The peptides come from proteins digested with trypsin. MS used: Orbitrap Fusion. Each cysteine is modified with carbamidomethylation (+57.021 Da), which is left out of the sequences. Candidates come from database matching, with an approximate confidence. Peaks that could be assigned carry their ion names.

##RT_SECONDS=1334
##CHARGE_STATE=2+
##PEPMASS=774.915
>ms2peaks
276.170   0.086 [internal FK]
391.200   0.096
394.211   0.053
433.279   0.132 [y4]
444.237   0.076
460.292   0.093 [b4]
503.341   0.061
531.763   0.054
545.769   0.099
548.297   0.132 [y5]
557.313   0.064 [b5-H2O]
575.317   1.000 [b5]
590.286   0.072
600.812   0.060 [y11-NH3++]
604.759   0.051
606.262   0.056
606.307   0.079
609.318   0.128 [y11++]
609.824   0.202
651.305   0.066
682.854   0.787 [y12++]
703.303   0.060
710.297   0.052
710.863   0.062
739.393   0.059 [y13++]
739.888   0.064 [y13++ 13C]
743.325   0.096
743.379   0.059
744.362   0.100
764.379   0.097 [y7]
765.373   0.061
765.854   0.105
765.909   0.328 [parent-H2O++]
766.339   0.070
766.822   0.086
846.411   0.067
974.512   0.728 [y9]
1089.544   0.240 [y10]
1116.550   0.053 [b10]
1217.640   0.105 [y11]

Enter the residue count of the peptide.
Peptide length = 14 residues.

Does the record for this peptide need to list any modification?
No reportable modification.

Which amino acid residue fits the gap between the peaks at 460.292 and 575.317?
For a gap of 115.025, the match is aspartate (D), with residue mass 115.027.

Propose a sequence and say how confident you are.
AIFKDPITDDGTKK
Assignment confidence: 0.99

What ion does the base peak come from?
m/z 575.317 is labelled b5, which refers to the first 5 residues (AIFKD), charge 1+.